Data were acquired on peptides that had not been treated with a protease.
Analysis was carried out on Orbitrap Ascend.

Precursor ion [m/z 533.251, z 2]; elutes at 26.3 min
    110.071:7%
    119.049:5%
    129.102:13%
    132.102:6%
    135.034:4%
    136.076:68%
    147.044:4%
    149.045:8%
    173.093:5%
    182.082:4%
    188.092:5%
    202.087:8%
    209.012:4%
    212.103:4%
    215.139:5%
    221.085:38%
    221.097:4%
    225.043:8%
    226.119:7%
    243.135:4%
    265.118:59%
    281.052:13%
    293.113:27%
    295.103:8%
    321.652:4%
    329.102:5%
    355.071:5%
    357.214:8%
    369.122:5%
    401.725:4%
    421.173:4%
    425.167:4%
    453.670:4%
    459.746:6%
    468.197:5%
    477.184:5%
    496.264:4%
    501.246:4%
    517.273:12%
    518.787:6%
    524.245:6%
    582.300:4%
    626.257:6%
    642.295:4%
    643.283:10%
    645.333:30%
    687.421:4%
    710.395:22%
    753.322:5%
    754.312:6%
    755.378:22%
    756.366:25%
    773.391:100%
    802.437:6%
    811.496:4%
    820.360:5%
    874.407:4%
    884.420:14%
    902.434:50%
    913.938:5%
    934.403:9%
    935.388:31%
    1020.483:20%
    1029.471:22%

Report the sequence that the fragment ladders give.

Given a precursor m/z of 533.251 and a charge of 2+, the neutral mass equals 1064.487 Da.

y ions, from the C-terminus, starting at water plus a proton (19.018):
y1 132.102: +113.084 = L/I
y? 517.273: +385.171 = a gap (residues unknown)
y? 645.333: +128.060 = Q
y? 773.391: +128.058 = Q
y? 902.434: +129.043 = E
Between the last y ion and the whole peptide (MH+): 163.06 = Y

Take a proton (1.007) as the start and read the b series from the N-terminus:
b2 293.113: +292.106 = perhaps E + Y (order unknown)
b3 421.173: +128.060 = Q
b? 820.360: +399.187 = a gap (residues unknown)
b? 934.403: +114.043 = N
Whole peptide (MH+, less water) minus the last b ion: 113.08 = L/I

Between the cleavages of b 820.360 and y 517.273, by the precursor mass: 271.13 = perhaps D + R (order unknown)

Result: YEQQ[271.13]NL, incomplete where a mass is shown. L stands for leucine or isoleucine, which have the same mass.

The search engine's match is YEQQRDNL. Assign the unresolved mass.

271.13: RD, 271.128 by calculation
Its calculated mass is 1064.489 Da, and the precursor gives 1064.487.

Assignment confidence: 99%
Ions assigned:
* 132.102 = y1
* 136.076 = imm(Y)
* 265.118 = a2
* 293.113 = b2
* 421.173 = b3
* 517.273 = y4
* 524.245 = precursor-18(2+)
* 645.333 = y5
* 755.378 = y6-18
* 756.366 = y6-17
* 773.391 = y6
* 820.360 = b6
* 884.420 = y7-18
* 902.434 = y7
* 934.403 = b7